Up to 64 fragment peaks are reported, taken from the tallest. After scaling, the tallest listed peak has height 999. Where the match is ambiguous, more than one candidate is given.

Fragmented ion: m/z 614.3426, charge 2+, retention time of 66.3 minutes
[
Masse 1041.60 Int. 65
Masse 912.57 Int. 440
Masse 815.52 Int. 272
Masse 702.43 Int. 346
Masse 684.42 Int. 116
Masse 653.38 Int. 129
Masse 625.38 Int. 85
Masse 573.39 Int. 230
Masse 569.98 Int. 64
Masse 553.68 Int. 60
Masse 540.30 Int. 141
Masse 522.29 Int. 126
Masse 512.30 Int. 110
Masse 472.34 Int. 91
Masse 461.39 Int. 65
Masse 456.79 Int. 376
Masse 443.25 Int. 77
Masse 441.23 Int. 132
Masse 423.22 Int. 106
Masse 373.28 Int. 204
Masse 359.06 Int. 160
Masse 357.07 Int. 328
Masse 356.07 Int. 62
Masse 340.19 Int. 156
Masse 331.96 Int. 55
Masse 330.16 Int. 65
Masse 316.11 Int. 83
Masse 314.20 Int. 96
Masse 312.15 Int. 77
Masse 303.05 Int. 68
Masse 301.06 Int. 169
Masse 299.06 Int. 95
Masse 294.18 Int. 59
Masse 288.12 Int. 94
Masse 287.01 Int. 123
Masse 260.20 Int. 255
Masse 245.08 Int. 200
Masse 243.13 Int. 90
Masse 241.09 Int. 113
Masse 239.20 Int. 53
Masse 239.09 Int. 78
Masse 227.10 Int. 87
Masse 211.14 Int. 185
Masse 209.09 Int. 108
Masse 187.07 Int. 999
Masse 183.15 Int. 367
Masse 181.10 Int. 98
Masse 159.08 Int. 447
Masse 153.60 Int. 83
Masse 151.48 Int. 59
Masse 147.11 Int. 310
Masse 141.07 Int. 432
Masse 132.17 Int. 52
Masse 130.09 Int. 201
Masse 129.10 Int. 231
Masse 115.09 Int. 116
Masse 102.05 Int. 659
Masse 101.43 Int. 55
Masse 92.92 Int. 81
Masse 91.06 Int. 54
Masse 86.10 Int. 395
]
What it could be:
  ADEPLETVLLK | 99%
Elemental formula: C55H94N12O19
Precursor mass error: -4.2 ppm
Matched intensity: 72%
Bonds covered: 8 of 10
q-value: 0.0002
Species: Nitrospira moscoviensis
Observed mass: 1226.671 Da
Order taken from the database: A1-D2, T7-V8
Fragment matches:
187.07  b2
102.05  imm(E)
159.08  a2
912.57  y8
86.10  imm(L/I)
456.79  y8++
183.15  PL-CO internal
702.43  y6
147.11  y1
815.52  y7
260.20  y2
129.10  y1-H2O
573.39  y5
373.28  y3
130.09  y1-NH3
245.08  DE internal
211.14  PL internal
340.19  EPL internal
540.30  PLETV internal
441.23  PLET internal
653.38  PLETVL internal
684.42  y6-H2O
512.30  y9-H2O++
209.09  EP-H2O internal
314.20  TVL internal
288.12  a3
243.13  LE internal
227.10  EP internal
316.11  b3
312.15  ETV-H2O internal
443.25  LETV internal
330.16  ETV internal

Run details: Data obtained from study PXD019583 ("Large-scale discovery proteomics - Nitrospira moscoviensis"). Species: Nitrospira moscoviensis. Sample details: run type: fraction series; strain: M-1; genome: NZ_CP011801.1; material: cells; medium: NOB mineral salts medium with nitrite; setting: membrane bioreactor, steady state; extract: soluble protein fraction, high pH reversed-phase fractionated; fraction: high pH fraction 2. Digestion enzyme: trypsin. Recorded on Q Exactive.